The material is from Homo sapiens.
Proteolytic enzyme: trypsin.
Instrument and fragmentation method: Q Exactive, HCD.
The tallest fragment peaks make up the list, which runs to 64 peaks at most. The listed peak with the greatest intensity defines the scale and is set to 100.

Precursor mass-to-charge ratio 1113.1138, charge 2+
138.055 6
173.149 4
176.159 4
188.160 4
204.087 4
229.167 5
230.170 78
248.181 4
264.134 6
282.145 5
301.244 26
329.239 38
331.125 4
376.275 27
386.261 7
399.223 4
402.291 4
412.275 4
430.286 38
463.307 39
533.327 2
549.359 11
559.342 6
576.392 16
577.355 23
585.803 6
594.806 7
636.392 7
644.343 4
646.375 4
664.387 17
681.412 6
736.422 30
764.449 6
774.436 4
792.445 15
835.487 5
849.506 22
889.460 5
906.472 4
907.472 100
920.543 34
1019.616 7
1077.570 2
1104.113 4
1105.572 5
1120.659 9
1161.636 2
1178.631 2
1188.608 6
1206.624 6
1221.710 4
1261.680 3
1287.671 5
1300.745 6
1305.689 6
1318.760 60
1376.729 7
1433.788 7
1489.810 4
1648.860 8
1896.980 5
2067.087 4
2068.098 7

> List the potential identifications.
(tmt)-VTFSQDPTTVALC(cam)ISK(tmt)
Posterior probability: 0.99

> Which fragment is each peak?
- y1+, 376.275
- y2+, 463.307
- y3+, 576.392
- y4+, 736.422
- y5+, 849.506
- y6+, 920.543
- y7+, 1019.616
- y8+, 1120.659
- y9+, 1221.710
- y10+, 1318.760
- y11+, 1433.788
- y15+, 1896.980
- b1+, 329.239
- b2+, 430.286
- b3+, 577.355
- b4+, 664.387
- b5+, 792.445
- b6+, 907.472
- b8+, 1105.572
- b9+, 1206.624
- b10+, 1305.689
- b11+, 1376.729
- b12+, 1489.810
- y10-H2O+, 1300.745
- b2-H2O+, 412.275
- b3-H2O+, 559.342
- b4-H2O+, 646.375
- b5-H2O+, 774.436
- b6-H2O+, 889.460
- b9-H2O+, 1188.608
- b10-H2O+, 1287.671
- a1+, 301.244
- a2+, 402.291
- a3+, 549.359
- a4+, 636.392
- a5+, 764.449
- a9+, 1178.631
- p-H2O++, 1104.113
- int. SQD, 331.125
- int. PTTV, 399.223
- cleaved tag, 230.170

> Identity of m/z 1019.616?
That peak, m/z 1019.616, is y7+: the last 7 residues (VALCISK), charge 1+.